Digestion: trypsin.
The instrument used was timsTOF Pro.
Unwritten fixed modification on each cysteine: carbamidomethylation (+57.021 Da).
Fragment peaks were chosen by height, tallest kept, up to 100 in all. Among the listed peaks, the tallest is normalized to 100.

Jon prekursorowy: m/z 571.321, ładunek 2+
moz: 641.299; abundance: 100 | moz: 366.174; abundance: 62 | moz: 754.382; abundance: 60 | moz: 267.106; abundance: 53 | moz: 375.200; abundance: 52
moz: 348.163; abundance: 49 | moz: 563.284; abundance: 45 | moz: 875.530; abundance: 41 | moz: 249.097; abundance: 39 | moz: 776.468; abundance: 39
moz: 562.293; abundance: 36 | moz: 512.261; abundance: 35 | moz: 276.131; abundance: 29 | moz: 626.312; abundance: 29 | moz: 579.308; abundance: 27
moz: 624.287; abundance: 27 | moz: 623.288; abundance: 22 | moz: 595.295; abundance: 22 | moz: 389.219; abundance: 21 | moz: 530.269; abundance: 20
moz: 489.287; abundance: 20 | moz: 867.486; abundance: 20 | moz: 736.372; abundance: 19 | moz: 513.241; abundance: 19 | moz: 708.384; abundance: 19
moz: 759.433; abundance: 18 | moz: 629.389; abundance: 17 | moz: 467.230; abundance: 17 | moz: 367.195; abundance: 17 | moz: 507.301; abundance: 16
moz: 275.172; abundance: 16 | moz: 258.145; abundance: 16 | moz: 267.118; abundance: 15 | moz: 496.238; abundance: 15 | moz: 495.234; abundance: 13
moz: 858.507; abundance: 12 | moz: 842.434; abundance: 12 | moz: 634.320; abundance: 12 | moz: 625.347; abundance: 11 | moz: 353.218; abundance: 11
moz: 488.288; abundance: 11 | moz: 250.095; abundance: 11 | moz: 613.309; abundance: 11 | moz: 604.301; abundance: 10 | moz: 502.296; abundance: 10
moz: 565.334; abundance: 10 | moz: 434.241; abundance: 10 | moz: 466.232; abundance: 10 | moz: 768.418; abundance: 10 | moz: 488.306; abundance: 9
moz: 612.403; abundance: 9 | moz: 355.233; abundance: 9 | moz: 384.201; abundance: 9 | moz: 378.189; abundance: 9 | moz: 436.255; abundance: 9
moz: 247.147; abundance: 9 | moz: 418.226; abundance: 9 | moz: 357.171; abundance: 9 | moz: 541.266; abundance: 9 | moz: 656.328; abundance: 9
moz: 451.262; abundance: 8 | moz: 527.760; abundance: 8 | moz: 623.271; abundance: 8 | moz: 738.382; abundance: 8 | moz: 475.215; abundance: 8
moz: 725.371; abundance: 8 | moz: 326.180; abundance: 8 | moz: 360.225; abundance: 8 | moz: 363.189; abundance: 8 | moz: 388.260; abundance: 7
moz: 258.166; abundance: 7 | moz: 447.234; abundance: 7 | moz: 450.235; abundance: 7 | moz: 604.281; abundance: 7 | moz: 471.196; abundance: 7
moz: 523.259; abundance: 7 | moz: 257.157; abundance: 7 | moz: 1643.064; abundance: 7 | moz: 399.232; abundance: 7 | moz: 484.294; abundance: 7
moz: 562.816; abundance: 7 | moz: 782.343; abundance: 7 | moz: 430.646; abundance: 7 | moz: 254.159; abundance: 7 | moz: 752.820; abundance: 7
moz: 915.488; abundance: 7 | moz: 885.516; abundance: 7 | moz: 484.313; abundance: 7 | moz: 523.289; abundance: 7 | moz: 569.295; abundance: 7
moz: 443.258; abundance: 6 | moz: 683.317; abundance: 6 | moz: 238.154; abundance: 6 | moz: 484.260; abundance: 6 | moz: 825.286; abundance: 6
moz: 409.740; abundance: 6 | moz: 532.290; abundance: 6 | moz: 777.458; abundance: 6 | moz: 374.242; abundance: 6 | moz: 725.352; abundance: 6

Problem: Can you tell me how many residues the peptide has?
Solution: It contains 9 residues.

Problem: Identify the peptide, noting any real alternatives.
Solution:
* EHVFQLLQK - 99%

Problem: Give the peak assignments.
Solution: b2-H2O 249.097, y2-H2O 257.157, y2-NH3 258.145, b2 267.106, y2 275.172, int FQ 276.131, b3-H2O 348.163, int QLL 355.233, b3 366.174, int VFQ 375.200, int HVF 384.201, y3 388.260, int FQL 389.219, b7²⁺ 434.241, y4-NH3 484.313, b4-H2O 495.234, int FQLL 502.296, int HVFQ 512.261, b4 513.241, parent-NH3²⁺ 562.816, a5 613.309, b5-H2O 623.288, b5-NH3 624.287, y5 629.389, b5 641.299, b6-H2O 736.372, b6 754.382, y6-NH3 759.433, y6 776.468, y7-NH3 858.507, b7 867.486, y7 875.530